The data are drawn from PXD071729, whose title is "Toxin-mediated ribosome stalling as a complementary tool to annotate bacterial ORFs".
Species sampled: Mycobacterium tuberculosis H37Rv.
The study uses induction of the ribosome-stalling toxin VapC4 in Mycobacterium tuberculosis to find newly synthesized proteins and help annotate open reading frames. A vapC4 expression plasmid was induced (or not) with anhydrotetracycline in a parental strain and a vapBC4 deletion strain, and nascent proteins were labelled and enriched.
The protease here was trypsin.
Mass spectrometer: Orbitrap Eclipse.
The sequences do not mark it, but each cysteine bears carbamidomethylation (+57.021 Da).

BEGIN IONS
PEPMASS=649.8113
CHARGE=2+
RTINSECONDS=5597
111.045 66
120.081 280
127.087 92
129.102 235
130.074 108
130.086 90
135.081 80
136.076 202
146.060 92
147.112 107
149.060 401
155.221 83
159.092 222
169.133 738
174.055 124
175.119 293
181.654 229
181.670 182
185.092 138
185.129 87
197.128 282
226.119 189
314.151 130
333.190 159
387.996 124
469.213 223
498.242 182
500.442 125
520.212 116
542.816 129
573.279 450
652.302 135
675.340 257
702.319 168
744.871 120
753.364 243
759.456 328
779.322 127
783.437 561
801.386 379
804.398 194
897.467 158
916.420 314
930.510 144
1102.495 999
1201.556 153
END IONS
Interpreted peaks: 159.092 = imm(W); 169.133 = a2; 175.119 = y1; 197.128 = b2; 498.242 = b4; 573.279 = y4; 702.319 = y5; 801.386 = y6; 916.420 = y7; 1102.495 = y8; 1201.556 = y9
Ranking: {"PVWDVEPWDR": "firm, 99%"}
Modifications: none | Monoisotopic mass: 1297.6091 Da | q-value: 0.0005 | From protein: Heat shock protein Hsp (Heat-stress-induced ribosome-binding protein A) (hsp, O53673) | Protein positions: 10-19 | Species: Mycobacterium tuberculosis